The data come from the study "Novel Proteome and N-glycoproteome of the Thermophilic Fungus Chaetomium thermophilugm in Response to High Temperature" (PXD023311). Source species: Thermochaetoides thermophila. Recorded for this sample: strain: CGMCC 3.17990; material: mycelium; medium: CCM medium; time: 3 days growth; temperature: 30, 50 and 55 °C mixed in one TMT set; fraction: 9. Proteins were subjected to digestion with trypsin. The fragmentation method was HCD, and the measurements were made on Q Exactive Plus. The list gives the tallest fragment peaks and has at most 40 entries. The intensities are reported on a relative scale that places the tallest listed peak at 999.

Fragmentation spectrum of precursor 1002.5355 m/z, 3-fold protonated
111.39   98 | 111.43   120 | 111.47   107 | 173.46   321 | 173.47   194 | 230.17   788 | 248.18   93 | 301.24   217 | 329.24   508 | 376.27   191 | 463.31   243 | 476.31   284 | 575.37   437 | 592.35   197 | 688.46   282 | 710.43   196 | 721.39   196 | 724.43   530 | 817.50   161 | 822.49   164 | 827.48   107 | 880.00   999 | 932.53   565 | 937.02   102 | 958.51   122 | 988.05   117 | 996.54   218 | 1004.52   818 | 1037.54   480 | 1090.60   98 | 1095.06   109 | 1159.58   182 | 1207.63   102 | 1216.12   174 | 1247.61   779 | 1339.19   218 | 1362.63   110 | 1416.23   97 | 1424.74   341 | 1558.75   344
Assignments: {"y1": 376.27, "y2": 463.31, "y3": 592.35, "y4": 721.39, "y6": 1004.52, "y9": 1247.61, "y10": 1362.63, "y12": 1558.75, "y13(2+)": 958.51, "y15(2+)": 1037.54, "y16(2+)": 1095.06, "y17(2+)": 1159.58, "y18(2+)": 1216.12, "y20(2+)": 1339.19, "b1": 329.24, "b2": 476.31, "b3": 575.37, "b4": 688.46, "b5": 817.50, "b6": 932.53, "b8": 1090.60, "b9(2+)": 724.43, "b11(2+)": 822.49, "b12(2+)": 880.00, "b14(2+)": 937.02, "b18(2+)": 1207.63, "a1": 301.24, "precursor-H2O(3+)": 996.54, "whole tag": 230.17}
Sequences that fit:
1. [TMT6plex]-VFVIEDGTK[TMT6plex]PVDGGEPWEESK[TMT6plex] 99%
Mods: a TMT 6/10/11-plex tag on the N-terminus, a TMT 6/10/11-plex tag on K9 and a TMT 6/10/11-plex tag on K21
Chemical formula: C128[13C]12H216N27[15N]3O42
Mass error: -5.2 ppm
Explained intensity: 84%
Protein match: nicotinamidase (CTHT_0055280, G0SBY9)
Location: 192-212
Residues whose order the peaks leave open: G7-T8, P10-V11, P16-W17